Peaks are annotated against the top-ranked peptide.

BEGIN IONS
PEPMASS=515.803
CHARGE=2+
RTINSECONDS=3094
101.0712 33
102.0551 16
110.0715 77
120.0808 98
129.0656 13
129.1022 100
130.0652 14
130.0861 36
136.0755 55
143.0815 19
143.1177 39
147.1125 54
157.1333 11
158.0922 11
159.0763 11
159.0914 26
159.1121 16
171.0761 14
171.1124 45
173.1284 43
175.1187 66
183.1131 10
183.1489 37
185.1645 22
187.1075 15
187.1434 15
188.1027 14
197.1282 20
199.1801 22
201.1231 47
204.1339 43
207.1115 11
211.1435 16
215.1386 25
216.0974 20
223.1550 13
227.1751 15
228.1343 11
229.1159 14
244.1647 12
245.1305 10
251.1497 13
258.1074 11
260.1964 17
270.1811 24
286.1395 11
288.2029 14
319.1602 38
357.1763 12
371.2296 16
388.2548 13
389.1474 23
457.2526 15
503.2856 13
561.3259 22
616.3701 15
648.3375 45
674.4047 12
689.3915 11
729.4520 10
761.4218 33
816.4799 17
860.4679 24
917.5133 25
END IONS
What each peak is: immonium Q 101.0712, immonium E 102.0551, y1-18 129.1022, y1-17 130.0861, a2 143.1177, y1 147.1125, b2 171.1124, y2 260.1964, b3 270.1811, y3-17 371.2296, y3 388.2548, int. MEQ 389.1474, y5 648.3375, y6 761.4218, y8 917.5133
Candidates:
  LGVIMEQIK: 0.99
PTMs: none
Theoretical neutral mass: 1029.5893 Da
Explained intensity: 32%
Residues whose order the peaks leave open: M5-E6

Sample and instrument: Sample species: Drosophila melanogaster. The protease here was trypsin. For these measurements the instrument was Q Exactive and fragmentation was done by HCD.